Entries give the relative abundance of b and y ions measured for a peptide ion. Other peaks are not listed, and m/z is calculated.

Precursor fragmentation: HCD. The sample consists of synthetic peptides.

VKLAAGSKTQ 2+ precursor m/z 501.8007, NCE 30
147.076; 37.7 y1
228.171; 50.0 b2
248.124; 8.2 y2
341.255; 26.5 b3
376.219; 9.2 y3
452.267; 49.0 y9++
463.251; 5.1 y4
483.329; 6.1 b5
520.273; 31.6 y5
591.310; 43.9 y6
662.347; 70.4 y7
755.477; 5.1 b8
775.431; 100.0 y8

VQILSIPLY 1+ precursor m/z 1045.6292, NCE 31
228.134; 100.0 b2
295.165; 7.0 y2
341.218; 90.0 b3
392.218; 49.0 y3
454.302; 18.0 b4
505.302; 10.0 y4
541.334; 23.0 b5
654.419; 5.0 b6

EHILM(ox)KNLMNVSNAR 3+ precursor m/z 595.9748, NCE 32
175.119; 9.0 y1
246.156; 3.0 y2
267.109; 77.0 b2
360.199; 9.0 y3
380.193; 33.0 b3
441.729; 5.0 b7++
447.231; 71.0 y4
493.277; 7.0 b4
498.271; 8.0 b8++
546.299; 42.0 y5
563.791; 5.0 b9++
573.806; 15.0 y10++
620.812; 3.0 b10++
640.312; 7.0 b5
647.324; 18.0 y11++
660.342; 100.0 y6
703.866; 29.0 y12++
760.408; 26.0 y13++
768.407; 3.0 b6
791.383; 57.0 y7
806.403; 4.0 b14++
904.467; 28.0 y8
1018.510; 20.0 y9
1146.605; 6.0 y10

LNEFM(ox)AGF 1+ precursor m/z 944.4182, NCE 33
166.086; 7.0 y1
223.108; 6.0 y2
228.134; 70.0 b2
294.145; 10.0 y3
357.177; 100.0 b3
441.180; 40.0 y4
504.245; 36.0 b4
588.249; 15.0 y5
651.281; 15.0 b5
722.318; 4.0 b6
779.339; 4.0 b7

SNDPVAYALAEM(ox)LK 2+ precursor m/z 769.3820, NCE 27
147.113; 9.0 y1
202.082; 33.0 b2
260.197; 6.0 y2
317.109; 74.0 b3
407.232; 15.0 y3
414.162; 22.0 b4
513.230; 23.0 b5
536.275; 21.0 y4
562.805; 1.0 y10++
584.267; 46.0 b6
607.312; 52.0 y5
611.331; 81.0 y11++
668.844; 10.0 y12++
720.396; 52.0 y6
747.331; 27.0 b7
791.433; 83.0 y7
818.368; 11.0 b8
931.452; 7.0 b9
954.496; 100.0 y8
1002.489; 3.0 b10
1025.534; 95.0 y9
1124.602; 18.0 y10
1221.655; 58.0 y11
1336.682; 15.0 y12